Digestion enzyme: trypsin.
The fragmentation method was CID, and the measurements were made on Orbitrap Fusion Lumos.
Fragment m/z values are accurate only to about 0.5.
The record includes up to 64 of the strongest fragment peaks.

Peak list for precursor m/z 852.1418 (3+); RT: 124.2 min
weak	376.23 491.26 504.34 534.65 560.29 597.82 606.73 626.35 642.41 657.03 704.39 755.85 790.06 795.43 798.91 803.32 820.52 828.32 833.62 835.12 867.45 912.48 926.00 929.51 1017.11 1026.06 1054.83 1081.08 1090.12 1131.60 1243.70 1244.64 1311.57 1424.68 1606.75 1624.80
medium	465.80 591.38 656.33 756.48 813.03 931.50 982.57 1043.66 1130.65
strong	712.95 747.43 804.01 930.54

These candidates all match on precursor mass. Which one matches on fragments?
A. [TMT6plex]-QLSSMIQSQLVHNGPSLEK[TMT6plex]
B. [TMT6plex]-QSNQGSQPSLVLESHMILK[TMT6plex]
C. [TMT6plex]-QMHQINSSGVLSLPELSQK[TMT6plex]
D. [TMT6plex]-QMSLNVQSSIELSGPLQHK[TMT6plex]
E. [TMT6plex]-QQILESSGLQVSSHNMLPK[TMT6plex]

Option C. Compare the matched b and y ions: 4 for A, 3 for B, 26 for C, 3 for D and 3 for E.

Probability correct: 0.99
Fragment matches: 804.01 is b13-18^2 | 930.54 is y6 | 747.43 is b12-18^2 | 712.95 is b11^2 | 656.33 is b10^2 | 756.48 is b12^2 | 813.03 is b13^2 | 1130.65 is y8 | 982.57 is b16^2 | 931.50 is y6 isotope | 591.38 is y3 | 465.80 is y6^2 | 1043.66 is y7 | 704.39 is y4 | 1243.70 is y9 | 1026.06 is b17^2 | 606.73 is b9^2 | 1624.80 is b13 | 597.82 is b9-18^2 | 926.00 is b15^2 | 376.23 is y1 | 504.34 is y2 | 1131.60 is y8 isotope | 1081.08 is b18-18^2 | 1017.11 is b17-18^2 | 1311.57 is b10 | 626.35 is b3 | 1244.64 is y9 isotope | 867.45 is b5 | 1424.68 is b11